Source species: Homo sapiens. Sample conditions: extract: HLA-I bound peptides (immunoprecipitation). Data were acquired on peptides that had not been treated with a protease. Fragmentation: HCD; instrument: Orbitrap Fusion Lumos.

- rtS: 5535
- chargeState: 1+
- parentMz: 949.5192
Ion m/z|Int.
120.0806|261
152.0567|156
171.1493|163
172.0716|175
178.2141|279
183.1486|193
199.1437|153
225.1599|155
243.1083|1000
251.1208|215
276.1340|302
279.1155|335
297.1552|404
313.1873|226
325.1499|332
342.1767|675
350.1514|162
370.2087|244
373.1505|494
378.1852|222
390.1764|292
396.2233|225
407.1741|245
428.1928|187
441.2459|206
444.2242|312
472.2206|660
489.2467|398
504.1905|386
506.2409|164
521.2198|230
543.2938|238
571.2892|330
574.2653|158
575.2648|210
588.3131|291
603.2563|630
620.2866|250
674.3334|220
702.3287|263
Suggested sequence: VVNGAFMVL
ID confidence: confident
Modified residues: none
Chemical formula: C44H72N10O11S
Monoisotopic mass: 948.5103 Da
Error: +1.7 ppm
Share of listed intensity explained: 18%
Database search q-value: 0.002
Species: Homo sapiens
Precursor neutral mass: 948.512 Da
Order taken from the database: M7-L9
Assignments: 199.1437 is b(2) +VV, 313.1873 is b(3) +N, 370.2087 is b(4) +G, 441.2459 is b(5) +A, 588.3131 is b(6) +F, 571.2892 is b(6)-NH3, 702.3287 is b(7)-NH3, 171.1493 is a(2), 120.0806 is imm. F